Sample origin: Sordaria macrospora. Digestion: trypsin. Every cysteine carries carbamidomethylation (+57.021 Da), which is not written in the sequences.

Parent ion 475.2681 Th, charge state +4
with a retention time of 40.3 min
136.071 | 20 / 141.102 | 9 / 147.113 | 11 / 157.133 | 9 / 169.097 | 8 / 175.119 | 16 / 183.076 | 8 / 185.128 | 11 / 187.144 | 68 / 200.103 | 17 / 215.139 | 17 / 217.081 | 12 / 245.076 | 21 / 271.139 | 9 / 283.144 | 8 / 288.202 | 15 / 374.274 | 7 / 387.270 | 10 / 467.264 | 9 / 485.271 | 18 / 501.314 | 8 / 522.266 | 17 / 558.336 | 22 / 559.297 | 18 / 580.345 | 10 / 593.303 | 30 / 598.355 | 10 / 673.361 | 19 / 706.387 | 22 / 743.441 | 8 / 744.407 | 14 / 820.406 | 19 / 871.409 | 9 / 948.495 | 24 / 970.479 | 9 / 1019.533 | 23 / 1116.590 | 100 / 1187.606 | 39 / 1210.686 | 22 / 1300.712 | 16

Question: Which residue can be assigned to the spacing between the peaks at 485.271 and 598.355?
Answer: Delta = 113.084; match: leucine or isoleucine (L/I) (residue mass 113.084).

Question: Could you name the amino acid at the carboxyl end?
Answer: K = lysine.

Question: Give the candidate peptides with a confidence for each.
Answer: TLAQALLAPAKDESDKVK 90%

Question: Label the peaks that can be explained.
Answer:
int. AP-CO 141.10
y1 147.11
int. LA-CO 157.13
int. AP 169.10
int. LA 185.13
a2 187.14
int. AQ 200.10
b2 215.14
int. ES 217.08
int. DE 245.08
int. AQA 271.14
y3 374.27
b5-H2O 467.26
b5 485.27
b6-H2O 580.35
b6 598.36
y7 820.41
y8 948.50
y9 1019.53
y10 1116.59
y12 1300.71
Likely co-fragmented peptide: IKFYQADGNVLR, charge 3, m/z 475.26; its peaks: y1 175.12, y2 288.20, y3 387.27, y4 501.31, y5 558.34, y6 673.36